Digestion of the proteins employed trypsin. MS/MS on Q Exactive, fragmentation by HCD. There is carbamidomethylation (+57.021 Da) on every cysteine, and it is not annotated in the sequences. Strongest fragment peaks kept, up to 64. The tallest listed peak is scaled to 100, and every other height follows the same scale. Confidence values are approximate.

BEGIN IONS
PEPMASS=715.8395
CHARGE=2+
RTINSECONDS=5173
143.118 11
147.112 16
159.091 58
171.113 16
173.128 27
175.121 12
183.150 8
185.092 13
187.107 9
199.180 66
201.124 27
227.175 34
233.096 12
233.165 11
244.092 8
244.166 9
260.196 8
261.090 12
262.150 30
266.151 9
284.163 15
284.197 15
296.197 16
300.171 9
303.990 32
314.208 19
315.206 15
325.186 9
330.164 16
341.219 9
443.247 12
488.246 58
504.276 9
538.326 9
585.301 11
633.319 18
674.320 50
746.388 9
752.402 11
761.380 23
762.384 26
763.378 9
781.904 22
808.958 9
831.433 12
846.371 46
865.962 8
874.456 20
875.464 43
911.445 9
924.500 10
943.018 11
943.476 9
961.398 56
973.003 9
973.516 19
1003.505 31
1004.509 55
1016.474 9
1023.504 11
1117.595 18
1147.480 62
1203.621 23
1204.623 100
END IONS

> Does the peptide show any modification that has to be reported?
None.

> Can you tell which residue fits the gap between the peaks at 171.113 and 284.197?
gap=113.084; residue=leucine or isoleucine (L/I); residue mass=113.084

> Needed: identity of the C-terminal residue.
Arginine, i.e. R.

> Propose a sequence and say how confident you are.
LGIWDGDWPESR
Probability correct: 99%
Next best: nothing close

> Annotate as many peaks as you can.
143.118 -> a2; 159.091 -> imm. W; 171.113 -> b2; 175.121 -> y1; 262.150 -> y2; 284.197 -> b3; 488.246 -> y4; 585.301 -> b5; 674.320 -> y5; 846.371 -> y7; 961.398 -> y8; 1147.480 -> y9
Likely interfering peptide: LLSLELQEELSR [z=2] - 227.175 -> b2; 314.208 -> b3; 504.276 -> y4; 633.319 -> y5; 761.380 -> y6; 874.456 -> y7; 1003.505 -> y8; 1203.621 -> y10